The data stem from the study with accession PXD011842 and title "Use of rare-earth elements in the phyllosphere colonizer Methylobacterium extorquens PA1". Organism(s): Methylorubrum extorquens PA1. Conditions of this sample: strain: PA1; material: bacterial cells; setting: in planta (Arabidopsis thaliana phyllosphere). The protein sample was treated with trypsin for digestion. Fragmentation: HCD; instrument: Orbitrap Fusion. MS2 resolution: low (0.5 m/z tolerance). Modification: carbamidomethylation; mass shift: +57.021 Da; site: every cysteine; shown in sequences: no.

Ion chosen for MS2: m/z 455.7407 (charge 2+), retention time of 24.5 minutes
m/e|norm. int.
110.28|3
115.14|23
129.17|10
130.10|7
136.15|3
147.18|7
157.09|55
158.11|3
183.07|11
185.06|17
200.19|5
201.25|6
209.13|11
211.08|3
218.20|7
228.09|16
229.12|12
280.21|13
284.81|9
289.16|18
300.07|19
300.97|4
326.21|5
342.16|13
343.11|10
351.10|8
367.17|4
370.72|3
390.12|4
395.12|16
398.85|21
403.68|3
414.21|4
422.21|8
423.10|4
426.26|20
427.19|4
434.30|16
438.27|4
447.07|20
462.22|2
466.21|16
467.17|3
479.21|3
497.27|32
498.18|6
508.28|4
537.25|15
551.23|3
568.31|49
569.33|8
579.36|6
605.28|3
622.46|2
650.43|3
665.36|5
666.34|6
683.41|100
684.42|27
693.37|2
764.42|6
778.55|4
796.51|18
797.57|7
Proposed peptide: (+43.01)-ALDAAHAAK
Probability correct: 70%
Close rivals: none
Observed mass: 909.467 Da
Fragment annotation: 147.18 (y1); 218.20 (y2); 289.16 (y3); 426.26 (y4); 497.27 (y5); 568.31 (y6); 284.81 (y6++); 683.41 (y7); 342.16 (y7++); 796.51 (y8); 398.85 (y8++); 115.14 (b1); 228.09 (b2); 343.11 (b3); 414.21 (b4); 693.37 (b7); 764.42 (b8); 129.17 (y1-H2O); 479.21 (y5-H2O); 666.34 (y7-NH3); 427.19 (y4 iso1); 498.18 (y5 iso1); 569.33 (y6 iso1); 684.42 (y7 iso1); 797.57 (y8 iso1)